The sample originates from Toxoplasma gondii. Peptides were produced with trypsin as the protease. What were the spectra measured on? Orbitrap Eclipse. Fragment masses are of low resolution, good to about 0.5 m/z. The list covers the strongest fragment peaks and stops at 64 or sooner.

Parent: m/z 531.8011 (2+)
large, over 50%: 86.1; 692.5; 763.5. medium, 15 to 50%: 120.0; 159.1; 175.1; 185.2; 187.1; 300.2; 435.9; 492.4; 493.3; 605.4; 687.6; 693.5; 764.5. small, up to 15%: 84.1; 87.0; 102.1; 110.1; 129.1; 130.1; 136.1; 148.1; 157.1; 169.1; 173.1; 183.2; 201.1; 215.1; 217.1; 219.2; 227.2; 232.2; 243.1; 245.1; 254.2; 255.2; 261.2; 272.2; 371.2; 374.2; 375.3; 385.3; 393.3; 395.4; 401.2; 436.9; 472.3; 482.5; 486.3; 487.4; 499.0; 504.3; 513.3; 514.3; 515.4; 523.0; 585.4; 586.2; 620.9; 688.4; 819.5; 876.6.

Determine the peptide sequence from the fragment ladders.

The precursor is at m/z 531.8011, its charge is 2+, and its neutral mass is 1061.588 Da.

We read the y series from the C-terminus, starting from water plus a proton (19.018):
y1 175.1: +156.1 = R
y3 393.3: +218.2 = maybe A + F, or A + M(+15.99), or M + S; order not shown
y4 492.4: +99.1 = V
y5 605.4: +113.0 = L/I
y6 692.5: +87.1 = S
y7 763.5: +71.0 = A
y8 876.6: +113.1 = L/I
Spacing between the final y ion and MH+: 186.0 = maybe W, or A + D, or E + G, or S + V; order not shown

b series (read from the N-terminus; start 1.007, a proton):
b 187.1: +186.1 = maybe W, or A + D, or E + G, or S + V; order not shown
b 300.2: +113.1 = L/I
b 371.2: +71.0 = A

Sequence with mass gaps: <186.1>LASLV<218.2>R. Read L as L or I.

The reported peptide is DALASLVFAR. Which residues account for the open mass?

186.1: DA, 186.064 by calculation
218.2: FA, 218.106 by calculation
The whole peptide comes to 1061.587 Da, against 1061.588 measured.

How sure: 0.99
Peak annotations:
  175.1 y1
  393.3 y3
  492.4 y4
  605.4 y5
  692.5 y6
  763.5 y7
  876.6 y8
  187.1 b2
  300.2 b3
  371.2 b4
  157.1 y1-H2O
  169.1 b2-H2O
  159.1 a2
  272.2 a3
  523.0 p-H2O^2
  86.1 imm L/I
  120.0 imm F
  693.5 y6+i
  764.5 y7+i